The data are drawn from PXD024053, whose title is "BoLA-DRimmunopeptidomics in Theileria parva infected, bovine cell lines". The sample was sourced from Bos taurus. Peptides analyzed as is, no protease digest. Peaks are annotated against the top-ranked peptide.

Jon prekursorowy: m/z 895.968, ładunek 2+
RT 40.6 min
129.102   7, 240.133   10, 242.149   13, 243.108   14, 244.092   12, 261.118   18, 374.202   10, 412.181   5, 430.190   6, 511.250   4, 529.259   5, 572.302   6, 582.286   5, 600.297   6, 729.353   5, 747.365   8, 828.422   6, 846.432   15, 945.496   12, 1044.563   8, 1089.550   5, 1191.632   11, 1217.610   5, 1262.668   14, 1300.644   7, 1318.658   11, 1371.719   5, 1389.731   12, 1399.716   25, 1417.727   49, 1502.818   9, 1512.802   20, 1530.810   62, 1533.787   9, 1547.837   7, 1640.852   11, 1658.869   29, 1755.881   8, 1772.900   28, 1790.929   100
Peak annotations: {"261.118": "y2 +QN", "374.202": "y3 +I", "945.496": "y8", "1044.563": "y9 +V", "1191.632": "y10 +F", "1262.668": "y11 +A", "1533.787": "y14 +GDV", "430.190": "b4", "529.259": "b5 +V", "600.297": "b6 +A", "747.365": "b7 +F", "846.432": "b8 +V", "1089.550": "b10 +KD", "1217.610": "b11 +Q", "1318.658": "b12 +T", "1417.727": "b13 +V", "1530.810": "b14 +I", "1658.869": "b15 +Q", "243.108": "y2-H2O", "244.092": "y2-NH3", "240.133": "b2-H2O", "412.181": "b4-H2O", "511.250": "b5-H2O", "582.286": "b6-H2O", "729.353": "b7-H2O", "828.422": "b8-H2O", "1300.644": "b12-H2O", "1399.716": "b13-H2O", "1512.802": "b14-H2O", "1640.852": "b15-H2O", "572.302": "a6", "1389.731": "a13", "1502.818": "a14", "1790.929": "precursor", "242.149": "IQ internal"}
Rank 1: EKGDVAFVKDQTVIQN
Chance of being right: 0.99
Modified residues: none
Calculated mass: 1789.9210 Da
Matched intensity: 91%
Bonds covered: 12 of 15
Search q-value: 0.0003
Protein's organism: Bos taurus
Precursor neutral mass: 1789.921 Da